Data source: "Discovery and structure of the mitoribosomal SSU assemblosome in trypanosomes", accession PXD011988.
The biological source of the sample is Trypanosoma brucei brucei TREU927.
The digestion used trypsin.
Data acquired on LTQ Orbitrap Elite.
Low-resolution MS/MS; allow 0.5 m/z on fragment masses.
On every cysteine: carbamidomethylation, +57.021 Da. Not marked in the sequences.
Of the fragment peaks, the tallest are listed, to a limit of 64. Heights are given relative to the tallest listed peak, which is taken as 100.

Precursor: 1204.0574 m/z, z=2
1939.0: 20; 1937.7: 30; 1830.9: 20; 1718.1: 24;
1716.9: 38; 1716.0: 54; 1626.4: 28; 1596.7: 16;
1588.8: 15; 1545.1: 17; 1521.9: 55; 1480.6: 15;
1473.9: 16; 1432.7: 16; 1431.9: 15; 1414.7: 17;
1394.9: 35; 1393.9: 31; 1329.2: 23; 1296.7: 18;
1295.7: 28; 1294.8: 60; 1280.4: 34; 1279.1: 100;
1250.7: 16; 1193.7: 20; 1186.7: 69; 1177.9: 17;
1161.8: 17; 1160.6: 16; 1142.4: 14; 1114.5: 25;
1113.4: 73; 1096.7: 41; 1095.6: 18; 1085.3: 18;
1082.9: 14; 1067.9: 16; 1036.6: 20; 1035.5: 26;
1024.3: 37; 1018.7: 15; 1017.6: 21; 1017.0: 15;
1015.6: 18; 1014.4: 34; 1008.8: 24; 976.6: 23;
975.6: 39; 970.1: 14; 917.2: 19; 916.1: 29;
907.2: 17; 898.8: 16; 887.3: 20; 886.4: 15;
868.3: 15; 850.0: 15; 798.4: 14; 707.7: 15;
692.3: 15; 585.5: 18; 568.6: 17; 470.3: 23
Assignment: SEGSTDN[Deamidated]GHQVTSMYLNDLLPK (prob. 0.95)
Modified residues: deamidation on N7 | Molecular formula: C101H159N27O39S | Theoretical neutral mass: 2406.1009 Da | Precursor error: -0.3 ppm | Explained intensity: 49% | Bond coverage: 13 of 21 | From protein: Uncharacterized protein (Tb10.406.0510, Q389T7) | Residues: 236-257 | Species: Trypanosoma brucei | Precursor neutral mass: 2406.100 Da
Ion assignments: 1113.4: b11 | 1294.8: y11 | 1521.9: y13 | 1716.0: y15 | 975.6: y8 | 1716.9: y15 M+1 | 1024.3: y18++ | 1014.4: b10 | 1393.9: y12 | 1937.7: b18 | 916.1: y16++ | 1295.7: y11 M+1 | 1114.5: b11 M+1 | 976.6: y8 M+1 | 470.3: y4 | 1830.9: y16 | 1193.7: y10 | 1015.6: b10 M+1 | 1095.6: b11-H2O | 585.5: y5 | 1414.7: b14-H2O | 1067.9: y19++ | 1160.6: y21++ | 1432.7: b14 | 692.3: b7 | 868.3: b9-H2O | 886.4: b9 | 798.4: b15++